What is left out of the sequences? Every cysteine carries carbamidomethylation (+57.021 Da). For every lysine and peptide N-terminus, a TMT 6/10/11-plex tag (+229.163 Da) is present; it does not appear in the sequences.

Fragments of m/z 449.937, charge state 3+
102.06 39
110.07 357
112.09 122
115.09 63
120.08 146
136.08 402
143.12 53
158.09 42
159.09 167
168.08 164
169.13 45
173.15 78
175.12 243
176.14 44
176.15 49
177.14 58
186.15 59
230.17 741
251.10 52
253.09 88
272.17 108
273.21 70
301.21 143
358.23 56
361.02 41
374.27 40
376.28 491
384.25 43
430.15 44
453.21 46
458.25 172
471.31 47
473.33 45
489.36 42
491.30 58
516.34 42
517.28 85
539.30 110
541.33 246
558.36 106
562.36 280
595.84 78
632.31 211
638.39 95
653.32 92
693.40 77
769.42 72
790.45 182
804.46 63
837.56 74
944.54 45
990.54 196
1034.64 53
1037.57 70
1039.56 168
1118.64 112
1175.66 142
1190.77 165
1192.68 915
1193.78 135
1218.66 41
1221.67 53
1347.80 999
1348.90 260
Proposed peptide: ATRPMWK [firm]
Modified residues: only the fixed ones
Formula: C56[13C]8H104N14[15N]2O13S
Protein match: Tetratricopeptide repeat protein (H16_A3629, Q0K5N5)
Location: 644-650
Residues whose order the peaks leave open: T2-R3
Fragment annotation:
m/z 112.09: imm R-17
m/z 159.09: imm W
m/z 230.17: intact tag
m/z 273.21: a_1
m/z 301.21: b_1
m/z 374.27: a_2
m/z 376.28: y_1
m/z 384.25: b_2-18
m/z 541.33: b_3-17
m/z 558.36: b_3
m/z 562.36: y_2
m/z 638.39: b_4-17
m/z 693.40: y_3
m/z 769.42: b_5-17
m/z 790.45: y_4
m/z 1347.80: parent

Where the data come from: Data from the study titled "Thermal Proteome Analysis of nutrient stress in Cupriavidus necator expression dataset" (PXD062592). Species of origin: Cupriavidus necator H16. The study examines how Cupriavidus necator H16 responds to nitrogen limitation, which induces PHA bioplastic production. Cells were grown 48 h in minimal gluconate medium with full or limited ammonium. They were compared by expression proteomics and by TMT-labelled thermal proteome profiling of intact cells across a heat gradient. Sample conditions: strain: H16; material: cells. Proteins were subjected to digestion with trypsin. Measurements were performed with Q Exactive as the instrument. These are deconvoluted peaks, so an ion of higher charge, the precursor included, can appear at its 1+ m/z.